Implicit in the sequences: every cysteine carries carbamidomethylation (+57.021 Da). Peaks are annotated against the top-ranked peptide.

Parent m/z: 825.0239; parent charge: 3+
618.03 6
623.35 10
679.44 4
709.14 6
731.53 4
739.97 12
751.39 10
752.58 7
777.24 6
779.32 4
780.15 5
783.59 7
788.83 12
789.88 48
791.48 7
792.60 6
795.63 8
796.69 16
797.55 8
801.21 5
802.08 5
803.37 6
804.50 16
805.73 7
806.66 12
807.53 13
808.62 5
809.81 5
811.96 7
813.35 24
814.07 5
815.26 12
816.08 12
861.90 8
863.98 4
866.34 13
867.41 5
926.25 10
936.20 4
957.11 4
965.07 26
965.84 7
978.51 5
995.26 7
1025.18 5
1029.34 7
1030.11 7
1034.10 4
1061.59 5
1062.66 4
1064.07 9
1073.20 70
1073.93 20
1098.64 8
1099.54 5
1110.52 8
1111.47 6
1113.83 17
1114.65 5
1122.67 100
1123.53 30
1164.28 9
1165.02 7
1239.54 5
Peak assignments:
- y5, 623.35
- y6, 751.39
- y7, 866.34
- y9, 1110.52
- y10, 1239.54
- y16++, 965.07
- y18++, 1073.20
- y19++, 1122.67
- b13++, 739.97
- b14++, 804.50
- b15++, 861.90
- b16++, 926.25
- b20++, 1164.28
- y13-H2O++, 789.88
- y18-H2O++, 1064.07
- y7 iso1, 867.41
- y9 iso1, 1111.47
Rank 1: TQVSEGFKELDEDEDQSEEMK (prob. 99%)
Molecular formula: C101H157N25O45S
Theoretical neutral mass: 2472.0486 Da
Share of listed intensity explained: 49%
Cleavages seen: 10 of 20
Residues whose order the peaks leave open: T1-Q2, S4-E5, G6-D11, S17-M20

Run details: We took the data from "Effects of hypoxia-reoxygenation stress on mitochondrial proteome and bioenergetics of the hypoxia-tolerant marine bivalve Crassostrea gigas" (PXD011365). The sample under study is from Magallana gigas. Gill mitochondria isolated; total proteins separated by 1D PAGE and in-gel trypsin digested (LTQ Orbitrap Classic), or phosphoproteins enriched with Pro-Q Diamond, short 1D PAGE cleanup, in-gel digestion, StageTips; C18 nanoLC, data-dependent CID MS/MS on LTQ Orbitrap Velos. The sample: material: gill mitochondria; extract: phosphoprotein-enriched mitochondrial proteins. Digestion enzyme: trypsin. Fragments were measured at unit resolution, so match them within 0.5 m/z.